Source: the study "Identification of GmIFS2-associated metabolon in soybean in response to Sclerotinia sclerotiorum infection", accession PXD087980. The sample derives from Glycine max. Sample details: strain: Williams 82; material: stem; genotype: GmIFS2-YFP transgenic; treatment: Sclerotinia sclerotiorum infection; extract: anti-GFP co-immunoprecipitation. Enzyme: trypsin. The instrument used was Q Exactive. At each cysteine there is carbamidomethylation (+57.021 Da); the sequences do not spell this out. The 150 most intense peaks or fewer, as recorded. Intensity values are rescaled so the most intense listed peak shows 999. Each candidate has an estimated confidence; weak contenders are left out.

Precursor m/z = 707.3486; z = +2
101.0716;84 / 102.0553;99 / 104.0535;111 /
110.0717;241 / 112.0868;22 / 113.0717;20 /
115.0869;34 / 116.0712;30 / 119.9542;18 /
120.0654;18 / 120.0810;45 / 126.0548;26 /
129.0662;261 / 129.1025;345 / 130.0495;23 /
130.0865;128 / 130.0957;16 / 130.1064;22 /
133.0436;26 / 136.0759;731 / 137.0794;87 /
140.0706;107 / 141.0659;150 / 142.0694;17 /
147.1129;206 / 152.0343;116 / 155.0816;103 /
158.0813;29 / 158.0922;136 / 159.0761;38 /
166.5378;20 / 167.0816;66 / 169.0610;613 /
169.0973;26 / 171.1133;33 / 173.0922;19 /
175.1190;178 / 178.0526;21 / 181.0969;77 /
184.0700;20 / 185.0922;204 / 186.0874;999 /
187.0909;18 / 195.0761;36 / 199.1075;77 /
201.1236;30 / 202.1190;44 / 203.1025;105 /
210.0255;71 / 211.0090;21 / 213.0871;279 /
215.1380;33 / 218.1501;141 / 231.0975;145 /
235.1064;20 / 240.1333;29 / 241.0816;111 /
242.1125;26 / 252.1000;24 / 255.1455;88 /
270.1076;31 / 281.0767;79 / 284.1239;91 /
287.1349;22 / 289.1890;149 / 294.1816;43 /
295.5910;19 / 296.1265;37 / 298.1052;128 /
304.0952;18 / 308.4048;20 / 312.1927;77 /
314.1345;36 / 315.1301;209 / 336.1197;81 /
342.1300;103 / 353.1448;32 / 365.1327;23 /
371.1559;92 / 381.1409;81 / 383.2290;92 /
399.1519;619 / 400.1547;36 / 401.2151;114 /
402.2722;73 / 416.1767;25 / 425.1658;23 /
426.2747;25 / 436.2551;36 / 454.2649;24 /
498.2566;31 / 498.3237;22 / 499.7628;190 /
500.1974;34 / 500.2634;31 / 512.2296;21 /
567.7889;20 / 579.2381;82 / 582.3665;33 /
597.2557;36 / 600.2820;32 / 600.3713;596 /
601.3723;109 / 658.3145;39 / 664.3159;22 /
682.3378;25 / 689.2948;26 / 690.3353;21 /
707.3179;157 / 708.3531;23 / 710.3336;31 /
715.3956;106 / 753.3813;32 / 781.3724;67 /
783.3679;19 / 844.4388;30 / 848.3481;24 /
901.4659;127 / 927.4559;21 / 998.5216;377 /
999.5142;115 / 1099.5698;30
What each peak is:
m/z 101.0716: immonium Q
m/z 102.0553: immonium E
m/z 129.1025: y1-H2O
m/z 130.0865: y1-NH3
m/z 147.1129: y1
m/z 155.0816: internal PG
m/z 158.0922: a2
m/z 169.0610: b2-NH3
m/z 171.1133: internal TP-CO
m/z 181.0969: internal TP-H2O
m/z 185.0922: internal DP-CO
m/z 186.0874: b2
m/z 187.0909: b2 13C
m/z 199.1075: internal TP
m/z 201.1236: y2-NH3
m/z 203.1025: internal ET-CO
m/z 213.0871: internal DP
m/z 215.1380: internal TL
m/z 218.1501: y2
m/z 231.0975: internal ET
m/z 284.1239: internal PGE
m/z 287.1349: a3
m/z 289.1890: y3
m/z 294.1816: internal PTL-H2O
m/z 296.1265: internal DPT-H2O
m/z 298.1052: b3-NH3
m/z 312.1927: internal PTL
m/z 314.1345: internal DPT
m/z 315.1301: b3
m/z 342.1300: internal EDP
m/z 383.2290: internal PTLA
m/z 399.1519: b4-NH3
m/z 400.1547: b4-NH3 13C
m/z 402.2722: y4
m/z 416.1767: b4
m/z 454.2649: internal PTLAA
m/z 499.7628: y10^2
m/z 500.2634: y10^2 13C
m/z 582.3665: y6-H2O
m/z 597.2557: internal PGEDPT
m/z 600.3713: y6
m/z 601.3723: y6 13C
m/z 715.3956: y7
m/z 844.4388: y8
m/z 901.4659: y9
m/z 998.5216: y10
m/z 1099.5698: y11
Peptide: GQETPGEDPTLAAK - 0.99
Mods: none
Chemical formula: C59H96N16O24
Calculated mass: 1412.6783 Da
Mass error: +3.0 ppm
Matched intensity: 62%
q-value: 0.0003
Stretches of unproven order: G1-Q2, P9-T10